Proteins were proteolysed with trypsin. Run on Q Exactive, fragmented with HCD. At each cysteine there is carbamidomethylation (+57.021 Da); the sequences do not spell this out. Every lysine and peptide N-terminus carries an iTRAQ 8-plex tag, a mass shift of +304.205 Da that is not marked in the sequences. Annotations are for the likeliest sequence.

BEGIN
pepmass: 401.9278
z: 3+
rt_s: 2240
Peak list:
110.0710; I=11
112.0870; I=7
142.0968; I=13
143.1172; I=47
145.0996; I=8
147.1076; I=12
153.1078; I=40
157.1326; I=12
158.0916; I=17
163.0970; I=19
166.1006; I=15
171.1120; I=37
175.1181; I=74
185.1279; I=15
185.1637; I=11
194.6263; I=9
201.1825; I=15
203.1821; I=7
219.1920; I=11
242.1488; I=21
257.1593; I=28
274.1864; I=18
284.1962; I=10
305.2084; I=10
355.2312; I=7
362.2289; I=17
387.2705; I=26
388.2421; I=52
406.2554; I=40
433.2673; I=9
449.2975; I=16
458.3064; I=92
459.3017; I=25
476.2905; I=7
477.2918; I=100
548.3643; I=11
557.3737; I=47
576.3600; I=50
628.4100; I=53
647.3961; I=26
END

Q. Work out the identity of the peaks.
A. 175.1181: y1; 274.1864: y2; 387.2705: y3; 458.3064: y4; 557.3737: y5; 628.4100: y6; 406.2554: b1; 477.2918: b2; 576.3600: b3; 647.3961: b4; 158.0916: y1-NH3; 257.1593: y2-NH3; 449.2975: a2; 548.3643: a3; 143.1172: internal AV-CO; 157.1326: internal AL-CO; 171.1120: internal AV; 185.1279: internal AL; 242.1488: internal AVA; 284.1962: internal VAL; 355.2312: internal AVAL; 112.0870: imm R-NH3; 305.2084: intact tag

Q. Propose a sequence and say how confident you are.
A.
1) TAVAVALVR, firm, 99%

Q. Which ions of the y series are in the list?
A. y1, y2, y3, y4, y5 and y6.

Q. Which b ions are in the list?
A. b1, b2, b3 and b4.

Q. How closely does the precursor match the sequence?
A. The calculated m/z is 401.9291, so the error is -3.1 ppm.